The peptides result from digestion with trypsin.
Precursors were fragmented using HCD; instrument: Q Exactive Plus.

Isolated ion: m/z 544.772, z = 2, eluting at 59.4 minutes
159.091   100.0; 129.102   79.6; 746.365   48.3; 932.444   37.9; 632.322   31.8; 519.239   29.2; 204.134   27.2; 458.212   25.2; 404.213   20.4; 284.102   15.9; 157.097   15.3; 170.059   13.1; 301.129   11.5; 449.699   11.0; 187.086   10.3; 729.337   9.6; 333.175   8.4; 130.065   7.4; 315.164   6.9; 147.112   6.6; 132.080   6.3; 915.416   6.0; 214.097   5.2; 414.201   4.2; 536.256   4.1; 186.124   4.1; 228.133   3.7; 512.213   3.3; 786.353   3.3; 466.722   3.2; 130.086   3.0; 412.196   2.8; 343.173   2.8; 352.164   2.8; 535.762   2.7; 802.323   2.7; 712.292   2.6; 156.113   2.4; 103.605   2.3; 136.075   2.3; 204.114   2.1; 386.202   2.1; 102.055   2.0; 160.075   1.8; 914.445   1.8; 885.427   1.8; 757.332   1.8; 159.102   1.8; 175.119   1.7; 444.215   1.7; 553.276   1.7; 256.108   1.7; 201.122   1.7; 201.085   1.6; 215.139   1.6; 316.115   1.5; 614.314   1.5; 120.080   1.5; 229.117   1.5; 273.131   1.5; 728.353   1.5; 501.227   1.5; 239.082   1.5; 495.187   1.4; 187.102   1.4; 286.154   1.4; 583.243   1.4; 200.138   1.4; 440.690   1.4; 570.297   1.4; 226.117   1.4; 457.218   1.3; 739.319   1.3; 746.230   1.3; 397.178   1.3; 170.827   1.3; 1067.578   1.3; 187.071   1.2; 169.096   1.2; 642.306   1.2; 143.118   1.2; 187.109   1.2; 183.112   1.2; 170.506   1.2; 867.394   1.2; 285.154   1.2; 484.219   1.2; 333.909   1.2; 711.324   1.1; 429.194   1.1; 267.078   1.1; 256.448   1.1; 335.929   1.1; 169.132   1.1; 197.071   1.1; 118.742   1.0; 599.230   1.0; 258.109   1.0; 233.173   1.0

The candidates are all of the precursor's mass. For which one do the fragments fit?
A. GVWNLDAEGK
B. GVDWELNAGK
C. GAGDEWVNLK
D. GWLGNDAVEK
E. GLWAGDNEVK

A; GVWNLDAEGK.

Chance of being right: 99%
Fragment matches: y1 (147.112), y2 (204.134), y3 (333.175), y4 (404.213), y5 (519.239), y6 (632.322), y7 (746.365), y8 (932.444), y8++ (466.722), b2 (157.097), b3 (343.173), b4 (457.218), b5 (570.297), y1-NH3 (130.086), y2-H2O (186.124), y2-NH3 (187.109), y3-H2O (315.164), y4-H2O (386.202), y5-H2O (501.227), y6-H2O (614.314), y7-H2O (728.353), y7-NH3 (729.337), y8-NH3 (915.416), y8-NH3++ (458.212), b5-NH3 (553.276), b8-H2O (867.394), a2 (129.102), precursor-H2O++ (535.762), precursor-NH3++ (536.256), int DA (187.071), int NL-CO (200.138), int AE (201.085), int LD-CO (201.122), int NL (228.133), int LD (229.117), int AEG (258.109), int WN-CO (273.131), int VW (286.154), int WN (301.129), int DAE (316.115), int LDAE (429.194), imm(E) (102.055), imm(W) (159.091)